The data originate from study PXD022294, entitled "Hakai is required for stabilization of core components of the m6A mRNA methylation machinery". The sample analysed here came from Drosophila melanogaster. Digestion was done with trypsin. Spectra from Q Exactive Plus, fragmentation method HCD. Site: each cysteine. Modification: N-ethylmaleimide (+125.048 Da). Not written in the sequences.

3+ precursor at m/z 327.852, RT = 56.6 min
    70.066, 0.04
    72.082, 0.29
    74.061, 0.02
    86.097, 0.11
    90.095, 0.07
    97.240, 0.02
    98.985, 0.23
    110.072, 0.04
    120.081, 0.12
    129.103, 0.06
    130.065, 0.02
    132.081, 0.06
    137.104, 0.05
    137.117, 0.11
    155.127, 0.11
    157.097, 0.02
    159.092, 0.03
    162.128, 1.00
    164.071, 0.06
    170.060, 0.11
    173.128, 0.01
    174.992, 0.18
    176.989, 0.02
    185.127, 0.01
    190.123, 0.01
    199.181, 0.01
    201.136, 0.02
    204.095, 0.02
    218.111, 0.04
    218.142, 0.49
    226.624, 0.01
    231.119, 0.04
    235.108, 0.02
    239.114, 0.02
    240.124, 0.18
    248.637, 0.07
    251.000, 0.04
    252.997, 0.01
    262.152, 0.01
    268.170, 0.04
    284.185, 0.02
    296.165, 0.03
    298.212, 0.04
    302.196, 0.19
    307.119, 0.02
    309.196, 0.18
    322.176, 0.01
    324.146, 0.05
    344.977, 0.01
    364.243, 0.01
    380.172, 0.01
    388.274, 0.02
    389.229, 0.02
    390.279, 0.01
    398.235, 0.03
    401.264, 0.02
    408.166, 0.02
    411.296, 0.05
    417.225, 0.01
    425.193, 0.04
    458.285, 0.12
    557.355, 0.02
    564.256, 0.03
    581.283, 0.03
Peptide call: WHTVGVFK(+8.01) - secure
Mods: a heavy SILAC label on K8 | Calculated monoisotopic mass: 980.5323 Da | Matched intensity: 27% | Backbone bonds with an ion: 7 of 7 | Organism: Drosophila melanogaster
What each peak is: {"72.08": "immonium V", "74.06": "immonium T", "110.07": "immonium H", "120.08": "immonium F", "137.12": "y1-H2O", "155.13": "y1", "159.09": "immonium W", "201.14": "y3(2+)", "204.10": "b3-H2O(2+)", "284.19": "y2-H2O", "302.20": "y2", "322.18": "prec-NH3(3+)", "324.15": "b2", "389.23": "y7-H2O(2+)", "398.24": "y7(2+)", "401.26": "y3", "425.19": "b3", "458.29": "y4", "557.36": "y5", "581.28": "b5"}